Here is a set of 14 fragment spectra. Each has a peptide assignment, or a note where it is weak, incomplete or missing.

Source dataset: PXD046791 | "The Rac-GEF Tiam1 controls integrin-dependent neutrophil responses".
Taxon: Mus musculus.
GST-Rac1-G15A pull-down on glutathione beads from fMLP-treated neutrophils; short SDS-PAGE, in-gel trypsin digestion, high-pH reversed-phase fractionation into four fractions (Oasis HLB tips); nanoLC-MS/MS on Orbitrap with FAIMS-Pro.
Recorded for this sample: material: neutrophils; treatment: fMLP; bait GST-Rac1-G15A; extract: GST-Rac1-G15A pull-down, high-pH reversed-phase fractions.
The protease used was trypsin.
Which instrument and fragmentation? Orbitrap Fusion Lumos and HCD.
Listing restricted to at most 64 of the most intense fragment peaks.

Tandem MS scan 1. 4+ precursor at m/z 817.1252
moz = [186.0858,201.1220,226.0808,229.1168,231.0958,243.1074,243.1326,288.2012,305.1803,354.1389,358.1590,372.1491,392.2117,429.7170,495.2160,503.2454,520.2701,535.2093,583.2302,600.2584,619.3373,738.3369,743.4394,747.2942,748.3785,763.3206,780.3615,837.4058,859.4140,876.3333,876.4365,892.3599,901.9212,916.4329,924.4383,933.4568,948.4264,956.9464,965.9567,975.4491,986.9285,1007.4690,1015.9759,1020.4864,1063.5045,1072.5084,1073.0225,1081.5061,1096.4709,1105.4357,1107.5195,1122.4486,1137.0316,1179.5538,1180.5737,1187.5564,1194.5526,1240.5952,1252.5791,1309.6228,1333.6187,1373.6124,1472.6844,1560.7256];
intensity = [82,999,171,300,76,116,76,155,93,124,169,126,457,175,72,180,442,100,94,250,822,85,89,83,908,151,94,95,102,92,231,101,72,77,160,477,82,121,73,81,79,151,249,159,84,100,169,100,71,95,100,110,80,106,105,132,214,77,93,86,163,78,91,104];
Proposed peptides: {"DIENQYETQ(deam)ITQIEHEVSSSGQEVQSSAK": "95%"}
Labelled peaks:
int(GQ) 186.09
a2 201.12
b2 229.12
int(ET) 231.10
int(NQ) 243.11
int(IE) 243.13
y3 305.18
int(ENQ-18) 354.14
b3 358.16
int(ENQ) 372.15
y4 392.21
y8-18^2 429.72
int(EHEV) 495.22
y5-17 503.25
y5 520.27
int(ENQY) 535.21
b5-17 583.23
b5 600.26
y6 619.34
y7 748.38
b6 763.32
y15^2 780.36
y8-17 859.41
y8 876.44
b7 892.36
y9-17 916.43
y9 933.46
y18-17^2 956.95
b16^2 986.93
y19-17^2 1007.47
y19^2 1015.98
y10 1020.49
y20-18^2 1063.50
y11 1107.52
b9 1122.45
y21^2 1137.03
y22^2 1187.56
y12 1194.55
y24^2 1333.62
b24^2 1373.61

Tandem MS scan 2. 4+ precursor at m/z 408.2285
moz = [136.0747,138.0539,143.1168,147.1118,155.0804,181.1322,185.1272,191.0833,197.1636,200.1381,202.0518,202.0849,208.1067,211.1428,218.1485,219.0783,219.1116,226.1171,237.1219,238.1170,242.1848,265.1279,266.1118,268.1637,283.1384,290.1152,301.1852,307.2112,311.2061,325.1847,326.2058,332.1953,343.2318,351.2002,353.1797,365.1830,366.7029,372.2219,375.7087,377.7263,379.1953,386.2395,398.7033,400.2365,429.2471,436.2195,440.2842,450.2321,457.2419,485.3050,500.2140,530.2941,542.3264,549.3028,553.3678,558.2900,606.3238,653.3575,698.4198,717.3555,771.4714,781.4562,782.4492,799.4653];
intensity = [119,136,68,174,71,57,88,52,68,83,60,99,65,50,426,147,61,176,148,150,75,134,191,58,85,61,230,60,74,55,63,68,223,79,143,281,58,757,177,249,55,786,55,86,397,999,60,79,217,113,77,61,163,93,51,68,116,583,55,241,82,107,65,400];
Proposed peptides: no confident match

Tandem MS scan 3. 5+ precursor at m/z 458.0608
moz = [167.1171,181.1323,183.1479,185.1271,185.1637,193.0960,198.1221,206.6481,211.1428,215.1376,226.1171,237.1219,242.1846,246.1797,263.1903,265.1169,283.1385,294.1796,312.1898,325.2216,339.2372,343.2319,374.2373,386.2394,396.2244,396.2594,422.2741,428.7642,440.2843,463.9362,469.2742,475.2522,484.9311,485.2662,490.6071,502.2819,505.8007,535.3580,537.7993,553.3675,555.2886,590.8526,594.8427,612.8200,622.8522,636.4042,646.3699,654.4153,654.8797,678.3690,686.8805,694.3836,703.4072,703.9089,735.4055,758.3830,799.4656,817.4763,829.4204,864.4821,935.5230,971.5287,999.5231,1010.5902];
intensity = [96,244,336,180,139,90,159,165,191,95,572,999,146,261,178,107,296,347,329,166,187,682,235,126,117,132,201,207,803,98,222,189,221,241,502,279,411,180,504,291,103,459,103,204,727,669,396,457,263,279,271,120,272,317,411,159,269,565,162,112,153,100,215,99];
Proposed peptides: {"KLTPITYPQGLAMAK(cam)EIGAVK": "40%", "KLTPITYPQGLAM(cam)AKEIGAVK": "25%", "KLTPITYPQGLAMAKE(cam)IGAVK": "5%"}
Labelled peaks (first sequence):
int(PI-28) 183.15
int(LA) 185.13
int(PQ-28) 198.12
int(PI) 211.14
int(LT) 215.14
int(PQ) 226.12
int(TY-28) 237.12
b2 242.18
y2 246.18
int(TY) 265.12
int(PQG) 283.14
int(LTP-18) 294.18
int(LTP) 312.19
b3-18 325.22
b3 343.23
y4 374.24
int(PQGL) 396.22
b4-18 422.27
b4 440.28
int(PITY) 475.25
int(K(cam)EIG) 485.27
y14^3 490.61
y9^2 502.28
b5-18 535.36
y10^2 537.80
b5 553.37
y12^2 622.85
b6-18 636.40
b6 654.42
y13-17^2 678.37
y13^2 686.88
y14^2 735.41
b7-18 799.47
b7 817.48

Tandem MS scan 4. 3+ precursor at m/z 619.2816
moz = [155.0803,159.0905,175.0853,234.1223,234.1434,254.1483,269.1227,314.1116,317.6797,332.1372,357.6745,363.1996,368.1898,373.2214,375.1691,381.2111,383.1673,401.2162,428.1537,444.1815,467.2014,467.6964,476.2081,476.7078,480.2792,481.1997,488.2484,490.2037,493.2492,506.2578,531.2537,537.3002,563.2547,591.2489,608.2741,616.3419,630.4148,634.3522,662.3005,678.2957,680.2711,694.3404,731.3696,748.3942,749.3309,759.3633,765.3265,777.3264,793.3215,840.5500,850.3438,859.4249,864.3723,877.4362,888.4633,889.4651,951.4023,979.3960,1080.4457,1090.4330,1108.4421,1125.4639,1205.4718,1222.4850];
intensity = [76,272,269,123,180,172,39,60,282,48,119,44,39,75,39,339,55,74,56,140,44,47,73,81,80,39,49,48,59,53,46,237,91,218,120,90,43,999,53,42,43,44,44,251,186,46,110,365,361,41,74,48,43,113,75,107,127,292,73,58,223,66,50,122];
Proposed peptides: {"DGDRFWW(ox)ENPGVFSK": "40%", "DGDRFW(ox)WENPGVFSK": "35%"}
Labelled peaks (first sequence):
int(PG) 155.08
W immonium 159.09
y2 234.14
int(PGV) 254.15
int(NPG) 269.12
y6^2 317.68
y3-18 363.20
int(NPGV) 368.19
y3 381.21
int(PGVF) 401.22
b4 444.18
y4 480.28
b7-18^2 481.20
int(PGVFS) 488.25
b7^2 490.20
y9-18^2 531.25
y5 537.30
a5 563.25
b5 591.25
y6-18 616.34
y6 634.35
b11-17^2 680.27
y7-17 731.37
y7 748.39
a6 749.33
b6 777.33
y8-18 859.42
y8 877.44
a7 951.40
b7 979.40
a8 1080.45
b8-18 1090.43
b8 1108.44
b9 1222.49

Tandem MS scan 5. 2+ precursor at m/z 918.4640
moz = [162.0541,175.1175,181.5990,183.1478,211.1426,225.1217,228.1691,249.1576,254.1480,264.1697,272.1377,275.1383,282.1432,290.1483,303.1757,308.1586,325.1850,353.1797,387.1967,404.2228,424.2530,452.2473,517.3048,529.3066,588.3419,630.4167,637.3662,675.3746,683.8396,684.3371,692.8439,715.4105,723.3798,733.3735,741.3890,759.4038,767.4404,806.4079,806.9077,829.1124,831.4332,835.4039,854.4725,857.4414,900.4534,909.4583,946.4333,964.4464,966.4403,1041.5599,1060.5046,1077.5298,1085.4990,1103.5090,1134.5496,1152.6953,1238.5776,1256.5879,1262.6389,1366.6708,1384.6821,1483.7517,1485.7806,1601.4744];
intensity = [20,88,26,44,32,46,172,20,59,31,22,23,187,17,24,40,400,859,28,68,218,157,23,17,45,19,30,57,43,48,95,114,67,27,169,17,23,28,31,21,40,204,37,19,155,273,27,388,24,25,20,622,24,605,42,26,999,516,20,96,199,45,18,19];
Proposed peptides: {"(pyro)-EIGSVKYLEC(cam)SALTQR": "75%"}
Labelled peaks:
y1 175.12
b2 225.12
a3 254.15
b3 282.14
y2 303.18
y3-17 387.20
y3 404.22
y4 517.30
y5 588.34
y6 675.37
b7-18 741.39
b7 759.40
y14^2 806.41
y14^2 isotope 806.91
y7 835.40
b8-18 854.47
parent-18^2 909.46
y8-18 946.43
y8 964.45
y9-17 1060.50
y9 1077.53

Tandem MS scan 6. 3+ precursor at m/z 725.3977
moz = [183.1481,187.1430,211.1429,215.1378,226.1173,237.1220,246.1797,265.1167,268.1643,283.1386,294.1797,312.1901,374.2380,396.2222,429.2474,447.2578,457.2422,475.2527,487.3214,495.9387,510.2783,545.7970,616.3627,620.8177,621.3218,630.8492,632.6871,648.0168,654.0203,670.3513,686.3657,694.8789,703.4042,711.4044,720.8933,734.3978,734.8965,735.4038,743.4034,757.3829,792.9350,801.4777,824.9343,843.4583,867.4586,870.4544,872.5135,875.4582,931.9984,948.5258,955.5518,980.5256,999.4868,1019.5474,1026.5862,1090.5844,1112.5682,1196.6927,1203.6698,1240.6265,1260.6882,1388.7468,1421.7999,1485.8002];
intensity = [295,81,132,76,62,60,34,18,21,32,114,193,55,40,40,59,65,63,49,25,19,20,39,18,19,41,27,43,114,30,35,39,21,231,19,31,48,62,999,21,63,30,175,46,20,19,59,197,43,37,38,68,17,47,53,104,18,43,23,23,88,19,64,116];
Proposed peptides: {"LTPITYPQGLAM(ox)AK(cam)EIGAVK": "90%"}
Labelled peaks:
int(PI-28) 183.15
a2 187.14
int(PI) 211.14
b2 215.14
int(PQ) 226.12
int(TY-28) 237.12
y2 246.18
int(TY) 265.12
int(PQG) 283.14
b3-18 294.18
b3 312.19
y4 374.24
int(PQGL) 396.22
int(PITY) 475.25
y5 487.32
y9^2 510.28
y10^2 545.80
y6 616.36
y12^2 630.85
y18^3 654.02
y13-17^2 686.37
y13^2 694.88
y14-64^2 711.40
y14-18^2 734.40
y14-17^2 734.90
y14-17^2 isotope 735.40
y14^2 743.40
y15-64^2 792.94
y7 801.48
y15^2 824.93
y16-64^2 843.46
y8 872.51
y16^2 875.46
y17^2 932.00
y18-64^2 948.53
y9-64 955.55
y18^2 980.53
y9 1019.55
y10-64 1026.59
y10 1090.58
y12-64 1196.69
y11 1203.67
y12 1260.69
y13 1388.75
y14-64 1421.80
y14 1485.80

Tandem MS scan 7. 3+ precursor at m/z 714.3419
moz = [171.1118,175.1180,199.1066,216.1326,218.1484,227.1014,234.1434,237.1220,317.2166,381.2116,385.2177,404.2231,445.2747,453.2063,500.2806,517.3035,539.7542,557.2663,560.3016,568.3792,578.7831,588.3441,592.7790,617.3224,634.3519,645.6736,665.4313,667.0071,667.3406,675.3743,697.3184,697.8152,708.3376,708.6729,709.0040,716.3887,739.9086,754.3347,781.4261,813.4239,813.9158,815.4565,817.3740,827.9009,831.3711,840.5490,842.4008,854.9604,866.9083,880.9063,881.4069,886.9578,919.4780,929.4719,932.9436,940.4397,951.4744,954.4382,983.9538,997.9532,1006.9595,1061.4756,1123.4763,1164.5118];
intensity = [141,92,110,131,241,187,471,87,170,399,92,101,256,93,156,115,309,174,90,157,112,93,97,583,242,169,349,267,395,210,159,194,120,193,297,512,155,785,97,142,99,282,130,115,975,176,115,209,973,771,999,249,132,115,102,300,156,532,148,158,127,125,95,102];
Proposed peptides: {"LRDGDRFW(diox)WENPGVFSK": "85%"}
Labelled peaks:
y2-18 216.13
y2 234.14
y3 381.21
b3 385.22
b8^2 539.75
b5 557.27
y6-17 617.32
y6 634.35
b10^2 697.32
b10^2 isotope 697.82
parent-18^3 708.34
parent-18^3 isotope 708.67
parent-18^3 2nd isotope 709.00
b11^2 754.33
b13^2 831.37
b14^2 880.91
b14^2 isotope 881.41
b15^2 954.44
b16^2 997.95
b8-17 1061.48

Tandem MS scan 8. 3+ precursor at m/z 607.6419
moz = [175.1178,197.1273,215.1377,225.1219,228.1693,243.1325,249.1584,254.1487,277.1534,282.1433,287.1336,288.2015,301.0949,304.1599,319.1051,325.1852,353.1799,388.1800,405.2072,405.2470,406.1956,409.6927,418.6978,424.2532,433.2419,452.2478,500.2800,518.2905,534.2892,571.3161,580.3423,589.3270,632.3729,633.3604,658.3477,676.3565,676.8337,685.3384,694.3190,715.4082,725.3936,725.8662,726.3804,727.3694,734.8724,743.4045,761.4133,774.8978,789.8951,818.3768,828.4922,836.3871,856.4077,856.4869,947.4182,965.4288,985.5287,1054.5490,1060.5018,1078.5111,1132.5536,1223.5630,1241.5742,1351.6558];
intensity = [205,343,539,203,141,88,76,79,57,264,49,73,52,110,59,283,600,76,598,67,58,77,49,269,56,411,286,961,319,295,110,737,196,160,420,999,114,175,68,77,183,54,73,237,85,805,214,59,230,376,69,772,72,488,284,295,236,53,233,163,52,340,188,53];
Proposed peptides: {"EIGAVKYLEC(cam)SALTQ(-nh3)R": "70%"}
Labelled peaks:
y1 175.12
a2 215.14
b2-18 225.12
int(VK) 228.17
b2 243.13
y5-18^2 277.15
b3-18 282.14
int(C(cam)SA-18) 301.09
int(C(cam)SA) 319.11
b4-18 353.18
int(KYL) 405.25
int(YLE) 406.20
y7^2 409.69
b5-18 452.25
y4 500.28
int(KYLE) 534.29
y5 571.32
b6-18 580.34
y6 658.35
y12^2 725.87
b7-18 743.40
b7 761.41
y14^2 789.90
y7 818.38
b8-18 856.49
y8 947.42
b9-18 985.53
y9 1060.50
y10 1223.56
y11 1351.66

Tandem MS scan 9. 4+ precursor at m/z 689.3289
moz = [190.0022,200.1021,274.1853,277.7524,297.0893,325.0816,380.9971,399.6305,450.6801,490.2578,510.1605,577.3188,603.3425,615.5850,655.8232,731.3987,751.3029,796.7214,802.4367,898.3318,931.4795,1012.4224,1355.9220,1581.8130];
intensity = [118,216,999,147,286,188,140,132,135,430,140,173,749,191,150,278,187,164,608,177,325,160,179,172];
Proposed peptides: {"YC(cam)GQ(deam)LQM(ox)IQEQISNLEAQITDVR": "65%"}
Labelled peaks:
int(AQ) 200.10
y2 274.19
y4 490.26
b4 510.16
y5 603.34
y6 731.40
b6 751.30
y7 802.44
b7 898.33
y8 931.48

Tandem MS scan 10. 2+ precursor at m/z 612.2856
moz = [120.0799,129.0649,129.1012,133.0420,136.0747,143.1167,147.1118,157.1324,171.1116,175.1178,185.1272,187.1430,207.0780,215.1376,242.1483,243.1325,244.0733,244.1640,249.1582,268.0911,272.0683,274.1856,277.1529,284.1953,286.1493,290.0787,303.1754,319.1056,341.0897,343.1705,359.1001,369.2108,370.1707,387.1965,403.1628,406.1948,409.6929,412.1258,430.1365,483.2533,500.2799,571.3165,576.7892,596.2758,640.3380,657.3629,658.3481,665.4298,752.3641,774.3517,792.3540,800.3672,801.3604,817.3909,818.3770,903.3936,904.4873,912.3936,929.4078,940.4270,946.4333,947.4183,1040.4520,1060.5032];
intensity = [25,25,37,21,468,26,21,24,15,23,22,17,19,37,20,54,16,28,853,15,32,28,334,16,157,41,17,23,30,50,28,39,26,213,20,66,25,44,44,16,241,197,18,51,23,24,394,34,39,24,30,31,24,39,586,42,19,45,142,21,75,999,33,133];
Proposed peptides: {"YLEC(cam)SALTQ(-nh3)R": "60%"}
Labelled peaks:
C(cam) immonium 133.04
Y immonium 136.07
int(AL-28) 157.13
y1 175.12
int(AL) 185.13
int(LT-28) 187.14
int(LT) 215.14
int(LE) 243.13
a2 249.16
int(EC(cam)-18) 272.07
b2 277.15
y2 286.15
int(EC(cam)) 290.08
int(C(cam)SA) 319.11
y3-17 370.17
y3 387.20
int(LEC(cam)) 403.16
b3 406.19
y7^2 409.69
y4-17 483.25
y4 500.28
y5 571.32
y6-18 640.34
y6 658.35
y7-18 800.37
y7 818.38
y8-18 929.41
y8 947.42
y9 1060.50

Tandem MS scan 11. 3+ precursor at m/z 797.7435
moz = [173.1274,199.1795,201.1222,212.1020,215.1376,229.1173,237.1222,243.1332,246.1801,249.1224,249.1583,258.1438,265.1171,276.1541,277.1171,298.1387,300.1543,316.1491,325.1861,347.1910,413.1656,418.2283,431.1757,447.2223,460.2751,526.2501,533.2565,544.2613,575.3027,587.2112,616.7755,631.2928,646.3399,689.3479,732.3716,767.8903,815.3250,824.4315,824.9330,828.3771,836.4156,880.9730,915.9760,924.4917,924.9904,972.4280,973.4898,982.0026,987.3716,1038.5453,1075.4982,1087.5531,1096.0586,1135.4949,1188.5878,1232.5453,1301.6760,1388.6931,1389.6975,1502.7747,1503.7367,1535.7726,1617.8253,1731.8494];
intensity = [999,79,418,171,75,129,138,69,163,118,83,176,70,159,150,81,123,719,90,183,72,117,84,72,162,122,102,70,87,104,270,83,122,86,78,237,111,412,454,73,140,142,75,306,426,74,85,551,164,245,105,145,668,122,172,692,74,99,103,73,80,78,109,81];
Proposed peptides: no confident match

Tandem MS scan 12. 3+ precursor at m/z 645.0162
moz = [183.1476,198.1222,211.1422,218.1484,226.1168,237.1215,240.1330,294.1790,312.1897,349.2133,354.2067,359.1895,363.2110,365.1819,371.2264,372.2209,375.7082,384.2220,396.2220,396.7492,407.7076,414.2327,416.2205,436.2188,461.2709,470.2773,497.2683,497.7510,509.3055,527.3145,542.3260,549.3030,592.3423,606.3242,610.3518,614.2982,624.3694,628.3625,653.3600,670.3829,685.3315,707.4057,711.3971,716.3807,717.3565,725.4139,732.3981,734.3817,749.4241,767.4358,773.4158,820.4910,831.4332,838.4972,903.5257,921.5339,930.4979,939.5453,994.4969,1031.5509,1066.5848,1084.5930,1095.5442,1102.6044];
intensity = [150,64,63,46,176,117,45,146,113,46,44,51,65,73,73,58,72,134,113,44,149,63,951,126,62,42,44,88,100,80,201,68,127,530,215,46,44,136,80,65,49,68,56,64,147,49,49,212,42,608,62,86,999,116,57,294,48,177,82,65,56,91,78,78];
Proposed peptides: {"EKK(fo)LTPITYPQGLAM(ox)AK": "75%", "EK(fo)KLTPITYPQGLAM(ox)AK": "10%"}
Labelled peaks (first sequence):
int(PI-28) 183.15
int(PQ-28) 198.12
int(PI) 211.14
y2 218.15
int(PQ) 226.12
b2-18 240.13
int(LTP-18) 294.18
int(LTP) 312.19
b6-18^2 354.21
b6^2 363.21
y3 365.18
int(K(fo)LT) 371.23
y4-64 372.22
y8-64^2 384.22
b3-18 396.22
y8-17^2 407.71
b3 414.23
y8^2 416.22
y4 436.22
b8-18^2 461.27
b8^2 470.28
y9^2 497.75
b4-18 509.31
b4 527.31
y6-64 542.33
y5 549.30
y6 606.32
b5-18 610.35
b5 628.36
y7-64 670.38
b6-18 707.41
y7-17 717.36
b6 725.41
y7 734.38
y8-64 767.44
b7-18 820.49
y8 831.43
b7 838.50
b8-18 921.53
y9-64 930.50
b8 939.55
y9 994.50
y10-64 1031.55
b9-18 1084.59
y10 1095.54
b9 1102.60

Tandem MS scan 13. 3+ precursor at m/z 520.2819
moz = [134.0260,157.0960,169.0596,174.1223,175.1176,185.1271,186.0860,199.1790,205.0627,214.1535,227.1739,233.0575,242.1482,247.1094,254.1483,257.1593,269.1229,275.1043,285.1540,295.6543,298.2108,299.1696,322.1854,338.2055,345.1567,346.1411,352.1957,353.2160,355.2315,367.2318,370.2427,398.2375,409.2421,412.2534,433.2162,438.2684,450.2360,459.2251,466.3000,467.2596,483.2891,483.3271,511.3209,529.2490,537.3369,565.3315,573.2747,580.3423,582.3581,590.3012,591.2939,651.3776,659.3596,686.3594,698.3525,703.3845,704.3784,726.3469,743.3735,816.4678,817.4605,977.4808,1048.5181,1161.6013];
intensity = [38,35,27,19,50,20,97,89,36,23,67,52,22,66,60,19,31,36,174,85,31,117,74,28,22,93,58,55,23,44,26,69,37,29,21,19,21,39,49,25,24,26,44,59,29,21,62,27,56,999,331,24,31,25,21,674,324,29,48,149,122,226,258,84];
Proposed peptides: {"VGQLLAC(cam)LIGTQ(-nh3)FR": "65%"}
Labelled peaks:
b2 157.10
y1 175.12
a3 257.16
b3 285.15
int(LLA) 298.21
int(GQL) 299.17
y2 322.19
int(LAC(cam)) 345.16
int(QLL) 355.23
a4 370.24
b4 398.24
int(GQLL) 412.25
y3 433.22
a5 483.33
b5 511.32
b6-17 565.33
y5-18 573.27
b6 582.36
y6-18 686.36
y8 977.48
y9 1048.52
y10 1161.60

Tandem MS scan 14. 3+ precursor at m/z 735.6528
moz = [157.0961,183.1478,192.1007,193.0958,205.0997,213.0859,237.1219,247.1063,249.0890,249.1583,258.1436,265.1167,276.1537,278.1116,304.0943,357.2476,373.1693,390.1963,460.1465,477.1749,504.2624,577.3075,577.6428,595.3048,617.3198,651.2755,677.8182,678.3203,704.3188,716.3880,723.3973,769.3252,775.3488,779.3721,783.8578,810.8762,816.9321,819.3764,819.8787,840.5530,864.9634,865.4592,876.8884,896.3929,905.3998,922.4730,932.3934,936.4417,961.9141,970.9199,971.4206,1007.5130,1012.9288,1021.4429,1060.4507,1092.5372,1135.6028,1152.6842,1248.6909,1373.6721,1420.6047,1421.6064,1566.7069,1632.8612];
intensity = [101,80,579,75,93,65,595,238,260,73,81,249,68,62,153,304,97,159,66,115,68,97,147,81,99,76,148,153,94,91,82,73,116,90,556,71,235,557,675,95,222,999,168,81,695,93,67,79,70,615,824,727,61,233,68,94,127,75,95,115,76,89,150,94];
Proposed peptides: {"YTMGDAPDFDRSQW(diox)LNEK": "85%"}
Labelled peaks:
int(PD) 213.09
a2 237.12
b2-18 247.11
y2-18 258.14
b2 265.12
y2 276.15
int(MGD) 304.09
y3-17 373.17
y3 390.20
y10^2 677.82
y10^2 isotope 678.32
y5-17 704.32
y12-17^2 775.35
y12^2 783.86
y13^2 819.38
y13^2 isotope 819.88
y14^2 876.89
y15-18^2 896.39
y15^2 905.40
y7 936.44
y16-18^2 961.91
y16^2 970.92
y16^2 isotope 971.42
y17-17^2 1012.93
y17^2 1021.44
y8 1092.54
y12 1566.71